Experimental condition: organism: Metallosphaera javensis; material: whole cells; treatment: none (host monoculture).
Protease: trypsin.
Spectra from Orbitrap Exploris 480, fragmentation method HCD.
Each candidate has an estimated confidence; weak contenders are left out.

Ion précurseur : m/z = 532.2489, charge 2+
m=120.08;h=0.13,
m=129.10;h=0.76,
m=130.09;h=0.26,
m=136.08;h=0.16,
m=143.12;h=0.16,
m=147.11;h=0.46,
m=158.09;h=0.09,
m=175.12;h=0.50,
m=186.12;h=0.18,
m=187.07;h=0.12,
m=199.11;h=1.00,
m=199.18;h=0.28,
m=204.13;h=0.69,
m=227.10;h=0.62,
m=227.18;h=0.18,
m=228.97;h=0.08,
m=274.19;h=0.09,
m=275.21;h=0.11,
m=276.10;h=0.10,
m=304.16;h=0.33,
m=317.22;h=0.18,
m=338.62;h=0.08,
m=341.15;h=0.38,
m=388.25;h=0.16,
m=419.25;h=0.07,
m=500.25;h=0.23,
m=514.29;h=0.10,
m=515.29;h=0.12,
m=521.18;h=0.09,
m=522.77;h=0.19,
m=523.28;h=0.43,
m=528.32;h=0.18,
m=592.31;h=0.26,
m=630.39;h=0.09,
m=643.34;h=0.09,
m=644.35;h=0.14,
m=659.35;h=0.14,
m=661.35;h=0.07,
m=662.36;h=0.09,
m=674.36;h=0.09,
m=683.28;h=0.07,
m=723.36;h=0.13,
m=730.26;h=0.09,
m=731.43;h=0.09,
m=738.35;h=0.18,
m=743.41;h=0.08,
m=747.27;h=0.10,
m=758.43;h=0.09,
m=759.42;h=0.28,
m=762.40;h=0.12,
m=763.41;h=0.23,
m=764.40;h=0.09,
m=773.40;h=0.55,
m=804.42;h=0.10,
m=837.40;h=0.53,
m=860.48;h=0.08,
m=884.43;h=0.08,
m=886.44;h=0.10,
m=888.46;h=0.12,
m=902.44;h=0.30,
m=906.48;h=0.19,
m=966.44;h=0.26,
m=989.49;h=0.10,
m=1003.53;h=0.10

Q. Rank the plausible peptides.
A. PENMGM(ox)AIGK (very high)

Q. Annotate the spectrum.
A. 129.10 y1-H2O, 130.09 y1-NH3, 147.11 y1, 186.12 y2-H2O, 199.11 a2, 204.13 y2, 227.10 b2, 276.10 internal-GM(ox)A, 317.22 y3, 341.15 b3, 388.25 y4, 500.25 parent-CH4SO 2+, 528.32 y6-CH4SO, 592.31 y6, 659.35 y7-CH4SO, 683.28 b7-CH4SO, 723.36 y7, 730.26 b7-NH3, 747.27 b7, 773.40 y8-CH4SO, 837.40 y8, 902.44 y9-CH4SO, 966.44 y9